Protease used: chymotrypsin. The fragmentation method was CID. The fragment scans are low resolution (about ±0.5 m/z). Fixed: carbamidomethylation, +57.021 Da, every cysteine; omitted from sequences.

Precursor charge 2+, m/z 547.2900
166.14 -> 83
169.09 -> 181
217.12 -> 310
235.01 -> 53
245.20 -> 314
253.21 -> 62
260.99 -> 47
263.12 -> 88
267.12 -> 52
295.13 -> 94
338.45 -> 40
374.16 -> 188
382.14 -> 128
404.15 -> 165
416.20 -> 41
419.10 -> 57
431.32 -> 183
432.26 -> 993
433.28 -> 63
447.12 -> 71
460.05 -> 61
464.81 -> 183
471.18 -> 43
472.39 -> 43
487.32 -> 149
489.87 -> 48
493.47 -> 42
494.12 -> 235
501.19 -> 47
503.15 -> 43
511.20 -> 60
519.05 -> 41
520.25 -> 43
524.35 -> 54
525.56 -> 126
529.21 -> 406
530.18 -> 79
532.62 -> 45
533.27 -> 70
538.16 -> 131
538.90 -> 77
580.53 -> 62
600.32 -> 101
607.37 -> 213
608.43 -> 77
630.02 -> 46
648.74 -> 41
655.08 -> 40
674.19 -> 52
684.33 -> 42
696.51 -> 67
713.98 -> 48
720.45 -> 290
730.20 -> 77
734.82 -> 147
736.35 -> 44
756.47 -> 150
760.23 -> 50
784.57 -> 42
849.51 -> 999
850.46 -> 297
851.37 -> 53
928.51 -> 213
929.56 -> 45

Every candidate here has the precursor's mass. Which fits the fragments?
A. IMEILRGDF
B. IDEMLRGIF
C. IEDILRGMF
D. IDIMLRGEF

Option A. Matched b and y ions stand at 13 for A, 5 for B, 6 for C and 5 for D.

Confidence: very strong, 99%
Identified fragments:
  166.14 y1
  217.12 a2
  245.20 b2
  263.12 y2-H2O
  374.16 b3
  464.81 b8²⁺
  487.32 b4
  538.16 precursor-H2O²⁺
  600.32 b5
  607.37 y5
  608.43 y5 isotope
  720.45 y6
  756.47 b6
  849.51 y7
  850.46 y7 isotope
  928.51 b8
  929.56 b8 isotope